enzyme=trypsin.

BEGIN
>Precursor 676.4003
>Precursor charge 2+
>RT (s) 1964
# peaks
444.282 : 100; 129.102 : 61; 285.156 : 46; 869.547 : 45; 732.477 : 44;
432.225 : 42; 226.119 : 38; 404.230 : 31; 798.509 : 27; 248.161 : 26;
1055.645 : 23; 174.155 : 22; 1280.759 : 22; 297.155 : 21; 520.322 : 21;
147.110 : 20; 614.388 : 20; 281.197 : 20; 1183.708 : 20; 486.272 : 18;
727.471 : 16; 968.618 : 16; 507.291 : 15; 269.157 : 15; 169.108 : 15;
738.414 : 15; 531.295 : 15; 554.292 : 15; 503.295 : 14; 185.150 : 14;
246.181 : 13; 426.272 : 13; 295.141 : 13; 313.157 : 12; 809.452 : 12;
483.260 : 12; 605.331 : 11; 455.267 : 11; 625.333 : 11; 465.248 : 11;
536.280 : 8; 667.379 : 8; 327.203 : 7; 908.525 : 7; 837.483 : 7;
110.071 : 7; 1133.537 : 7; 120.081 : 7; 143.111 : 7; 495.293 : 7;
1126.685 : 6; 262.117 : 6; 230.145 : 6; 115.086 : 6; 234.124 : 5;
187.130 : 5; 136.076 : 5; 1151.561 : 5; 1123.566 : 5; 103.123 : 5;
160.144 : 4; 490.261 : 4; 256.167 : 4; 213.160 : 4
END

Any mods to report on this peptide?
Nope.

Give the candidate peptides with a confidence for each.
1. APGASVAAIAVPVTK (99%)

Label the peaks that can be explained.
y(2) 248.161
y(4) 444.282
y(6) 614.388
y(7) 727.471
y(8) 798.509
y(9) 869.547
y(10) 968.618
y(11) 1055.645
y(12) 1126.685
y(13) 1183.708
y(14) 1280.759
b(3) 226.119
b(4) 297.155
b(6) 483.260
b(7) 554.292
b(8) 625.333
b(9) 738.414
b(10) 809.452
b(11) 908.525
y(1)-H2O 129.102
y(4)-H2O 426.272
b(6)-H2O 465.248
b(7)-H2O 536.280
AAI internal 256.167
AAIA internal 327.203

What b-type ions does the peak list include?
b3, b4, b6, b7, b8, b9, b10 and b11.

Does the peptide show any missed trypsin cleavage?
No missed sites.

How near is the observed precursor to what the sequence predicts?
A theoretical m/z of 676.4008 puts the error at -0.8 ppm.

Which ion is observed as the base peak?
m/z 444.282 is identified as y(4), representing the last 4 residues (PVTK), charge 1+.